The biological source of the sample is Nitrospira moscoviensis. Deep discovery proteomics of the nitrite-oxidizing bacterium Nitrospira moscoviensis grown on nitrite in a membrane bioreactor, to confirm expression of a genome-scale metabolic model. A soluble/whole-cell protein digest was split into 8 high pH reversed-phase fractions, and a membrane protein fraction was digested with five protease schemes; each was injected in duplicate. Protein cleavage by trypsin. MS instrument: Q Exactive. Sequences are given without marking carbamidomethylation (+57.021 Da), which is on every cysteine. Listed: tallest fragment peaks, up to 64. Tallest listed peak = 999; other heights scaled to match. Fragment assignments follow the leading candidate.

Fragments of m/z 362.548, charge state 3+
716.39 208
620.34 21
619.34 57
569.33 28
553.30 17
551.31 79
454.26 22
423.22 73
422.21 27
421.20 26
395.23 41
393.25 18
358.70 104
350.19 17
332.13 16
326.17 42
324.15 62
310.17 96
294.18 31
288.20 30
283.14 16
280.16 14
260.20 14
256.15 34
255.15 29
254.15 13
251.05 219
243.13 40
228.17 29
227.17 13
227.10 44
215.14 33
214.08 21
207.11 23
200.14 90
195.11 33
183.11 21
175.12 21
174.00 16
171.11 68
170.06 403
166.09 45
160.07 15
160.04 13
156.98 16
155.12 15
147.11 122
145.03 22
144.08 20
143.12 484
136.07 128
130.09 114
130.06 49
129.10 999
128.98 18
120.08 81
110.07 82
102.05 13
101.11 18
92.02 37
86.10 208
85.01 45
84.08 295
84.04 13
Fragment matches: [(166.09, "y1 +F"), (294.18, "y2 +K"), (393.25, "y3 +V"), (619.34, "y5 +PE"), (310.17, "y5^2+"), (716.39, "y6 +P"), (358.70, "y6^2+"), (171.11, "b2 +AV"), (350.19, "y6-NH3^2+"), (143.12, "a2"), (324.15, "internal-PPE"), (326.17, "internal-PEV"), (423.22, "internal-PPEV"), (454.26, "internal-PEVK"), (551.31, "internal-PPEVK"), (84.04, "immonium E-H2O"), (84.08, "immonium K-NH3"), (101.11, "immonium K"), (102.05, "immonium E"), (120.08, "immonium F")]
Peptide matches:
1) AVAKPPEVKF | secure, 99%
Modifications: none
Molecular formula: C52H84N12O13
Explained intensity: 36%
Bonds covered: 6 of 9
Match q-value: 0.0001
Source protein: LemA family protein (NITMOv2_4640, A0A0K2GJ93)
Location: 190-199